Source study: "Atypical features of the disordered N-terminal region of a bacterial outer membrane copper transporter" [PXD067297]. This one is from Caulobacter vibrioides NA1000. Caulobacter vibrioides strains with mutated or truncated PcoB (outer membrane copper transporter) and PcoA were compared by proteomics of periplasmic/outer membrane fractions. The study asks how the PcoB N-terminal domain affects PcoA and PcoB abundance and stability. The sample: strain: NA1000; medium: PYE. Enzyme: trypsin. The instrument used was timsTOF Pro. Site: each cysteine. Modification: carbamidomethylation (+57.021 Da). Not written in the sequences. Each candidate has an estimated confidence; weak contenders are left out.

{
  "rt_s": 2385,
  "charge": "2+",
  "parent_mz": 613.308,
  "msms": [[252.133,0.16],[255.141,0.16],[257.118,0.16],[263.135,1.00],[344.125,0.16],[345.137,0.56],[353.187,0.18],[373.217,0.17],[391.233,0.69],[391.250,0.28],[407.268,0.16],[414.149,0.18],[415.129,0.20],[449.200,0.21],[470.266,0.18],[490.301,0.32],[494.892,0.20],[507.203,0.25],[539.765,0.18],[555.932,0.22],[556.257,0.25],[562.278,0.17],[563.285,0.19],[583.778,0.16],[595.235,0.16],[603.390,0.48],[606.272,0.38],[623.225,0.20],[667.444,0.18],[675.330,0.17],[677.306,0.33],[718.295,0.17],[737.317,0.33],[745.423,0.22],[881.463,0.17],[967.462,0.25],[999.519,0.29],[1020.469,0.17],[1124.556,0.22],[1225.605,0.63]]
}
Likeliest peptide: TGADDYLVKPF - 0.99
Molecular formula: C57H84N12O18
Calculated monoisotopic mass: 1224.6027 Da
Bond coverage: 6 of 10
Protein match: Two-component response regulator protein (CCNA_01351, A0A0H3C6A7)
Protein positions: 101-111
Precursor neutral mass: 1224.601 Da
Residues whose order the peaks leave open: G2-D4, D5-Y6, P10-F11
Explained peaks: 263.135 = y2, 391.233 = y3, 490.301 = y4, 603.390 = y5, 881.463 = y7, 1124.556 = y10, 345.137 = b4, 623.225 = b6, 373.217 = y3-H2O, 718.295 = b7-H2O, 595.235 = a6, 1225.605 = parent, 507.203 = internal DDYL